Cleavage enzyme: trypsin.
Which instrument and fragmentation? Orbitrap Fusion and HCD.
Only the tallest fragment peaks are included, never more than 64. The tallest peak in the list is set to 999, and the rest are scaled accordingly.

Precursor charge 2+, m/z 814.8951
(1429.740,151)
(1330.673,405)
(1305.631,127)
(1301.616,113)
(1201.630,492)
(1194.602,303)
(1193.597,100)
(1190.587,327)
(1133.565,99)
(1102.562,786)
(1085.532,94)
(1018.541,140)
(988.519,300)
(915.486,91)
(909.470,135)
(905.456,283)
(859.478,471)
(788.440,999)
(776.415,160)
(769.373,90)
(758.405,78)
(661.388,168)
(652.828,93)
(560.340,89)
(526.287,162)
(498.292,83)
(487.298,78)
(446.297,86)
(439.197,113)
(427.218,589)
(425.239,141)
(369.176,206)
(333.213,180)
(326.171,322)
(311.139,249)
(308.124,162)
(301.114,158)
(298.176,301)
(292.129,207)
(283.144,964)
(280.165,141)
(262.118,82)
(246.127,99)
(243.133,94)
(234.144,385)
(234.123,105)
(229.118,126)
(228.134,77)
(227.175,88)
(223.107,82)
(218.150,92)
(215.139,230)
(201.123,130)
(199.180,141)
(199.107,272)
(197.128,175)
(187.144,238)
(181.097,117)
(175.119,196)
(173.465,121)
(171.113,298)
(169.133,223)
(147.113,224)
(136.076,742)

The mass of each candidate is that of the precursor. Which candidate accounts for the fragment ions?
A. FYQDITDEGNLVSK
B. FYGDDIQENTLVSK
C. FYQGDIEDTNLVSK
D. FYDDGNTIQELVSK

Final answer: C, FYQGDIEDTNLVSK. Ion matches (b and y): 8 for A, 6 for B, 13 for C and 5 for D.

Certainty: 99%
Peaks accounted for: 283.144 -> a2 | 136.076 -> Imm-Y | 234.144 -> y2 | 1190.587 -> y11 | 905.456 -> y8 | 311.139 -> b2 | 147.113 -> y1 | 333.213 -> y3 | 661.388 -> y6 | 776.415 -> y7 | 301.114 -> internal QGD | 1018.541 -> y9 | 439.197 -> b3 | 1301.616 -> y12-NH3 | 1133.565 -> y10 | 560.340 -> y5 | 446.297 -> y4 | 758.405 -> y7-H2O